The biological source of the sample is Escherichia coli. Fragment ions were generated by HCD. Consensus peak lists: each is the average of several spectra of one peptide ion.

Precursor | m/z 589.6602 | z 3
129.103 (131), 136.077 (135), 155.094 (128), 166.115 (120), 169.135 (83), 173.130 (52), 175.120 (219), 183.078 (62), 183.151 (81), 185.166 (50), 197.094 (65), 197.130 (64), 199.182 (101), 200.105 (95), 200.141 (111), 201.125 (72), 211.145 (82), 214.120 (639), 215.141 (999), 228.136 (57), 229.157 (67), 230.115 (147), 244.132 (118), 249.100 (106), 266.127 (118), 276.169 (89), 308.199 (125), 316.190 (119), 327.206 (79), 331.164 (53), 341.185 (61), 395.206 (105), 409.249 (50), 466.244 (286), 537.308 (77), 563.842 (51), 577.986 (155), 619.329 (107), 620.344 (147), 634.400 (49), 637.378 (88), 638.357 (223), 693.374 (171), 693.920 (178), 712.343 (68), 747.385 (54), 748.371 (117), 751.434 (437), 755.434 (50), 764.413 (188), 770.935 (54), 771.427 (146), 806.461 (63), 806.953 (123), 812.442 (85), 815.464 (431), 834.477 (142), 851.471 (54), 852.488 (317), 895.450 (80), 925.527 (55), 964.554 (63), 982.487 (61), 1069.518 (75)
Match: HQDLFAILGQLAERR
Confidence: 0.99
Modified residues: none
Bond coverage: 8 of 14
From protein: Metalloprotease TldD (tldD, P0AGG8)
Residues: 18-32
Matched peaks:
166.115 y(2) 2+
175.120 y(1)
249.100 b(2)-NH3
266.127 b(2)
563.842 y(10) 2+
637.378 y(11) 2+
693.920 y(12) 2+
712.343 b(6)
751.434 y(13) 2+
806.461 y(14)-H2O 2+
806.953 y(14)-NH3 2+
812.442 y(7)-NH3
815.464 y(14) 2+
925.527 y(8)-NH3